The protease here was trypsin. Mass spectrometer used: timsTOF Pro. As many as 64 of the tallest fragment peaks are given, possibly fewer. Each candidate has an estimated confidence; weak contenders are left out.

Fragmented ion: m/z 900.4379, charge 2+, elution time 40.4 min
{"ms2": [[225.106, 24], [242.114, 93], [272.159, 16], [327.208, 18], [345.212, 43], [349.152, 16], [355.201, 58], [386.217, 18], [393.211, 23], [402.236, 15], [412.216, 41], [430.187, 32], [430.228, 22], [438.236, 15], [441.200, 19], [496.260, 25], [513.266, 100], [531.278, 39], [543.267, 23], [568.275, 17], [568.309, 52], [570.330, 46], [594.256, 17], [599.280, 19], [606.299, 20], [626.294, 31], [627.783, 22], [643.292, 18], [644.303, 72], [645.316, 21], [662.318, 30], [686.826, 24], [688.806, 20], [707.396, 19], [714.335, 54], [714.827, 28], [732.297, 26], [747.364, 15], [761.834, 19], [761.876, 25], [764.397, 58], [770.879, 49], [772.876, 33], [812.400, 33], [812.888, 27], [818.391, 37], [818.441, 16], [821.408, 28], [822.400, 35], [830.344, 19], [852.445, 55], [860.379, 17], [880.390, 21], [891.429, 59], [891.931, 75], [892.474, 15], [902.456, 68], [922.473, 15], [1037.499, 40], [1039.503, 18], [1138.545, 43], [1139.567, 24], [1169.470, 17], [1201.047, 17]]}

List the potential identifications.
GTTIGTMTDASGHYFLK, 0.99

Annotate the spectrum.
m/z 570.330: y(4)
m/z 707.396: y(5)
m/z 764.397: y(6)
m/z 922.473: y(8)
m/z 1037.499: y(9)
m/z 1138.545: y(10)
m/z 714.335: y(13) 2+
m/z 770.879: y(14) 2+
m/z 821.408: y(15) 2+
m/z 430.228: b(5)
m/z 531.278: b(6)
m/z 662.318: b(7)
m/z 626.294: y(11)-H2O 2+
m/z 761.876: y(14)-H2O 2+
m/z 812.400: y(15)-H2O 2+
m/z 812.888: y(15)-NH3 2+
m/z 242.114: b(3)-H2O
m/z 355.201: b(4)-H2O
m/z 412.216: b(5)-H2O
m/z 513.266: b(6)-H2O
m/z 644.303: b(7)-H2O
m/z 860.379: b(9)-H2O
m/z 761.834: b(15)-H2O 2+
m/z 818.391: b(16)-H2O 2+
m/z 402.236: a(5)
m/z 891.429: precursor-H2O 2+
m/z 891.931: precursor-NH3 2+
m/z 272.159: int TIG

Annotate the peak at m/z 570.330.
m/z 570.330 corresponds to y(4), i.e. the last 4 residues (YFLK), charge 1+.

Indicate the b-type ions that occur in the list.
b5, b6 and b7.

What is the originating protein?
TonB-dependent receptor (E1I98_05735, A0A4R4GGS4), residues 55 to 71 (not unique: other genes encoding it, 4).

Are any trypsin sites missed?
Count: 0.